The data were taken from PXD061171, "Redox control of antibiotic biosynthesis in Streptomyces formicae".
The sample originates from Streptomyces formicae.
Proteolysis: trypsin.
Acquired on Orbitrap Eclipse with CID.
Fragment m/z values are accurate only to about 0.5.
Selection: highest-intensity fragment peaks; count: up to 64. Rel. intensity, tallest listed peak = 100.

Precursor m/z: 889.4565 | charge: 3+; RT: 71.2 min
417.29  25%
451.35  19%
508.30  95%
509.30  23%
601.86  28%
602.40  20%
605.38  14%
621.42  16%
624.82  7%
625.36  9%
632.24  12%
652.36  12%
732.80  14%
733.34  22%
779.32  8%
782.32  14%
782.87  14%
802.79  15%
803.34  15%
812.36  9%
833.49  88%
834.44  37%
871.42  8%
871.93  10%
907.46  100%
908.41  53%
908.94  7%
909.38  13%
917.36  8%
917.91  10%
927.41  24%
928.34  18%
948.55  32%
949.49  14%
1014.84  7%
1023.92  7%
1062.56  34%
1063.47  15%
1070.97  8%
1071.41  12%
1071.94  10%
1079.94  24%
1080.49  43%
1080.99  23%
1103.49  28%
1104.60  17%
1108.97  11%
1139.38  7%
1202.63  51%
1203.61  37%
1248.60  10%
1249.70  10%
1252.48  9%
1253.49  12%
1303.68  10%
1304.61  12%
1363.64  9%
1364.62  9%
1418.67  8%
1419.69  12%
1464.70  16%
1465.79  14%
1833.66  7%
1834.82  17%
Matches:
1. [TMTpro]-GGADSSQPVVTDWNDPDIGK[TMTpro], 99%
Elemental formula: C103[13C]14H182N26[15N]4O40
Calculated mass: 2665.3481 Da
Intensity explained: 76%
Cleavages seen: 13 of 19
Source protein: Cytochrome (KY5_7053c, A0A291QK38)
Residues: 288-307
Neutral mass: 2665.348 Da
Ion assignments:
451.35,y1
508.30,y2
621.42,y3
833.49,y5
417.29,y5 2+
948.55,y6
1062.56,y7
1248.60,y8
624.82,y8 2+
1363.64,y9
1464.70,y10
733.34,y10 2+
782.87,y11 2+
605.38,b4
779.32,b6
907.46,b7
1103.49,b9
1202.63,b10
601.86,b10 2+
1303.68,b11
652.36,b11 2+
1418.67,b12
803.34,b13 2+
1833.66,b15
917.91,b15 2+
1023.92,b17 2+
1080.49,b18 2+
1108.97,b19 2+
871.42,y13-H2O 2+
1070.97,b18-H2O 2+
509.30,y2 M+1
834.44,y5 M+1
908.41,b7 M+1
949.49,y6 M+1
1063.47,y7 M+1
1104.60,b9 M+1
1203.61,b10 M+1
1249.70,y8 M+1
1364.62,y9 M+1
1465.79,y10 M+1